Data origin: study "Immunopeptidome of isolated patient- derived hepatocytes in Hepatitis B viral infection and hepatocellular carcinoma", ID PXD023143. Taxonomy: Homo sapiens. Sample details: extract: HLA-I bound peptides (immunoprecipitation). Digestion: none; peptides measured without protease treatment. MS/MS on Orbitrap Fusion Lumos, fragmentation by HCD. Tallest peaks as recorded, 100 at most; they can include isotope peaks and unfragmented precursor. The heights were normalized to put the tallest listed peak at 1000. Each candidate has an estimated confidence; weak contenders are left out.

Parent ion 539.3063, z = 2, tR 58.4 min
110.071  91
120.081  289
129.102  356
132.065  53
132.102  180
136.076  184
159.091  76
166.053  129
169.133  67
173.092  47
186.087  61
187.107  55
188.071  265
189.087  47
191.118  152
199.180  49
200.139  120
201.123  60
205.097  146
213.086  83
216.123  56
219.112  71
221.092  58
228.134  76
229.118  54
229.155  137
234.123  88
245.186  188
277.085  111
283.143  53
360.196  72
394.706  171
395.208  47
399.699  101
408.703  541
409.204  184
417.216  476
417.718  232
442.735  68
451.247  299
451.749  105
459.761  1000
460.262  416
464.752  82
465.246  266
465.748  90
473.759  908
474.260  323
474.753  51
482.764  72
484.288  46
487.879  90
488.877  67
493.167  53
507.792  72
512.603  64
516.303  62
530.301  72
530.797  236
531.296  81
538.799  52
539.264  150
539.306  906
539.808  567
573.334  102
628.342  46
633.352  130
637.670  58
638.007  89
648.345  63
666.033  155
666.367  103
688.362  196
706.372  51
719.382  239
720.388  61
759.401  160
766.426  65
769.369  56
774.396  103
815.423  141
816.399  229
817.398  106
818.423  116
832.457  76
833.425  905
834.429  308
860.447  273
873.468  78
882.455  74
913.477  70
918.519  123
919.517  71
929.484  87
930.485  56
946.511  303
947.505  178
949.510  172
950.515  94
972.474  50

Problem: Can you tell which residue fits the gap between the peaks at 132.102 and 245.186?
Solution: The step is 113.084; leucine or isoleucine (L/I) has residue mass 113.084 and matches it.

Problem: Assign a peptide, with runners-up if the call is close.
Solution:
1. KSREFANLI (confident)

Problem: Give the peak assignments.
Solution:
132.102,y1
245.186,y2
706.372,y6
949.510,y8
648.345,b5
719.382,b6
360.196,b6²⁺
833.425,b7
417.216,b7²⁺
946.511,b8
473.759,b8²⁺
688.362,y6-H2O
816.399,b7-NH3
408.703,b7-NH3²⁺
929.484,b8-NH3
464.752,b8-H2O²⁺
465.246,b8-NH3²⁺
918.519,a8
530.301,prec-H2O²⁺
530.797,prec-NH3²⁺
539.306,prec²⁺
186.087,internal AN
191.118,internal FA-CO
200.139,internal NL-CO
219.112,internal FA
228.134,internal NL
120.081,immonium F
409.204,b7-NH3²⁺+i
417.718,b7²⁺+i
465.748,b8-NH3²⁺+i
474.260,b8²⁺+i
531.296,prec-NH3²⁺+i
539.808,prec²⁺+i
720.388,b6+i
817.398,b7-NH3+i
834.429,b7+i
919.517,a8+i
930.485,b8-NH3+i
950.515,y8+i

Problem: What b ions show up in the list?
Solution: b5, b6, b7 and b8.

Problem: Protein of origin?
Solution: Transmembrane and coiled-coil domain protein 3 (TMCC3, Q9ULS5), residues 202 to 210.

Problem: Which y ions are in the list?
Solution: y1, y2, y6 and y8.